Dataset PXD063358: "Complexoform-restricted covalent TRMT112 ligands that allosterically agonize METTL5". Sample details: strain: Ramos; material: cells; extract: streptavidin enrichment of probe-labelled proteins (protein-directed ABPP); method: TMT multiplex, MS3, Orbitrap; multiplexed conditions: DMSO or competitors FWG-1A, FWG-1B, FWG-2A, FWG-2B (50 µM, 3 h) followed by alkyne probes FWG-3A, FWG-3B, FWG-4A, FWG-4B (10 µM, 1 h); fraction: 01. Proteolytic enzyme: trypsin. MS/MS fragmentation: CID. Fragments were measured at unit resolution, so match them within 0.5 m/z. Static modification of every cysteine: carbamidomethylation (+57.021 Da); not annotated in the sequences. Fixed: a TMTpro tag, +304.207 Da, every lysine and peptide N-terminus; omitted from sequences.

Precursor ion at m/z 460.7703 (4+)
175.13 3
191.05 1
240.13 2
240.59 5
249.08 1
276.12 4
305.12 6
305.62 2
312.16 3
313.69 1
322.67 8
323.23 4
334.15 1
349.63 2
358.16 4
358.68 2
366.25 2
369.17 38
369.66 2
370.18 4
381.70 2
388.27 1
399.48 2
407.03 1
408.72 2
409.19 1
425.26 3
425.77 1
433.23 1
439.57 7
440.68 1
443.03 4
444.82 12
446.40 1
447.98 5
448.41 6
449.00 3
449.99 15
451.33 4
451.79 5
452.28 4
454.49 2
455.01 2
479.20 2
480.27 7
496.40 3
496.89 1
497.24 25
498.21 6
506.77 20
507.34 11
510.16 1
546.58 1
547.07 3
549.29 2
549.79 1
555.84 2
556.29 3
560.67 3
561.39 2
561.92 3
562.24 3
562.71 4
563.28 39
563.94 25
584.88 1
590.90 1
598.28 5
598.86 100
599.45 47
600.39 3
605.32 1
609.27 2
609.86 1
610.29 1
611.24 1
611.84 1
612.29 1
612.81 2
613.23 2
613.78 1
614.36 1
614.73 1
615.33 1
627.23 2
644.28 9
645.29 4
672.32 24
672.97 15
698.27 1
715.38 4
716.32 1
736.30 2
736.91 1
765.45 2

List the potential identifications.
  QQVRPVIAFQGHR [secure, 99%]

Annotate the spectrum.
598.86  b_8++
563.28  b_7++
369.17  y_3
497.24  y_4
672.32  b_9++
506.77  b_6++
644.28  y_5
322.67  y_5++
498.21  y_4 isotope
358.16  y_6++
645.29  y_5 isotope
715.38  y_6
175.13  y_1
312.16  y_2
561.39  b_2
716.32  y_6 isotope

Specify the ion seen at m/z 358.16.
The m/z 358.16 peak is y_6++, meaning the last 6 residues (AFQGHR), charge 2+.

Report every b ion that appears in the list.
b2, b6, b7, b8 and b9.